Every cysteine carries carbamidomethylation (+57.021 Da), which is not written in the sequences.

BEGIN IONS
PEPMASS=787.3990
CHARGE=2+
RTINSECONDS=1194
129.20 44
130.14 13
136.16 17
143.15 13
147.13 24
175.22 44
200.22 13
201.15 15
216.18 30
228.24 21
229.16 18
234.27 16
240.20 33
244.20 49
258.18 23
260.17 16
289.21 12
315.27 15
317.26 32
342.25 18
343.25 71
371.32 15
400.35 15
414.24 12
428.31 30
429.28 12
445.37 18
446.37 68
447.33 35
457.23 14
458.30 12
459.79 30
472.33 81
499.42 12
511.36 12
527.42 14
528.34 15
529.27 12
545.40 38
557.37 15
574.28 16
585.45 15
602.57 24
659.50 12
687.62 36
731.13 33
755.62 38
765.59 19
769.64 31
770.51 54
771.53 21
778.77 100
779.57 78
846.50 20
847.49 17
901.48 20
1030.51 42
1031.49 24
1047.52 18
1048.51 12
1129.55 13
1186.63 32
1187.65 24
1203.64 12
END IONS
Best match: LSGIGVENTEENRR 99%
Mods: none
Monoisotopic mass: 1572.7856 Da
Explained intensity: 37%
Bonds covered: 11 of 13
Protein match: Fructose-bisphosphate aldolase (A0A913WT73)
Measured neutral mass: 1572.783 Da
Residues the ladder does not order: T9-E10, N12-R13
Fragment ions: {"175.22": "y1", "201.15": "b2", "240.20": "b3-18", "258.18": "b3", "371.32": "b4", "400.35": "a5", "428.31": "b5", "429.28": "b5 13C", "445.37": "y3", "459.79": "y7^2", "499.42": "a6", "527.42": "b6", "557.37": "y4-17", "574.28": "y4", "602.57": "y10^2", "687.62": "y12^2", "731.13": "y13^2", "770.51": "b8", "771.53": "b8 13C", "778.77": "p-18^2", "901.48": "y7-17", "1047.52": "y8", "1048.51": "y8 13C", "1129.55": "b11", "1203.64": "y10"}

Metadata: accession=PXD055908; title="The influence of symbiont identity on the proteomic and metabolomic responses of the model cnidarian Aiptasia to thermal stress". Organism of origin: Exaiptasia diaphana. The sample: material: host tissue fraction (symbionts removed). The protein sample was treated with trypsin for digestion. Spectra from Orbitrap Fusion Lumos, fragmentation method HCD. Fragment m/z values are accurate only to about 0.5.